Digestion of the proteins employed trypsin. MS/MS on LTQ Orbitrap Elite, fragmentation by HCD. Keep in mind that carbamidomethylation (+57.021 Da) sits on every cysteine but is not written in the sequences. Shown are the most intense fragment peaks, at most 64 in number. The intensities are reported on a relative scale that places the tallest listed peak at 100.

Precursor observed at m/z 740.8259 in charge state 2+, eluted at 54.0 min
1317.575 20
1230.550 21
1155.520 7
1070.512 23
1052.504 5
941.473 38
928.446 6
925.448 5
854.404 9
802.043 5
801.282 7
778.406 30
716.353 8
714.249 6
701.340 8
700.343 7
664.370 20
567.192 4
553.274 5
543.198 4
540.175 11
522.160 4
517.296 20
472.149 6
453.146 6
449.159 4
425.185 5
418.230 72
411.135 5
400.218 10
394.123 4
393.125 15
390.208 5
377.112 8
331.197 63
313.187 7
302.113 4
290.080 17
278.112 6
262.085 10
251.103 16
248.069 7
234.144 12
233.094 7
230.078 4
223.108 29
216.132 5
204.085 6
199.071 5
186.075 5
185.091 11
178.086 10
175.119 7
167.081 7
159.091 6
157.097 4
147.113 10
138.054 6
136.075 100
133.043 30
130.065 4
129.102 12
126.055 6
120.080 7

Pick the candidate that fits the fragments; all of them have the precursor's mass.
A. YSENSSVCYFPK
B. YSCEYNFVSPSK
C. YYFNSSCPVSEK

The peptide is YSCEYNFVSPSK (B).

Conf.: confident, 99%
Peak annotations: 120.080 = immonium F; 129.102 = y1-H2O; 133.043 = immonium C(cam); 136.075 = immonium Y; 147.113 = y1; 157.097 = int. SP-CO; 167.081 = int. SP-H2O; 185.091 = int. SP; 216.132 = y2-H2O; 223.108 = a2; 233.094 = b2-H2O; 234.144 = y2; 248.069 = int. SC; 251.103 = b2; 262.085 = int. CE-CO; 278.112 = int. YN; 290.080 = int. CE; 313.187 = y3-H2O; 331.197 = y3; 377.112 = int. SCE; 393.125 = b3-H2O; 400.218 = y4-H2O; 411.135 = b3; 418.230 = y4; 425.185 = int. YNF; 453.146 = int. CEY; 517.296 = y5; 522.160 = b4-H2O; 540.175 = b4; 664.370 = y6; 778.406 = y7; 941.473 = y8; 1052.504 = y9-H2O; 1070.512 = y9; 1230.550 = y10; 1317.575 = y11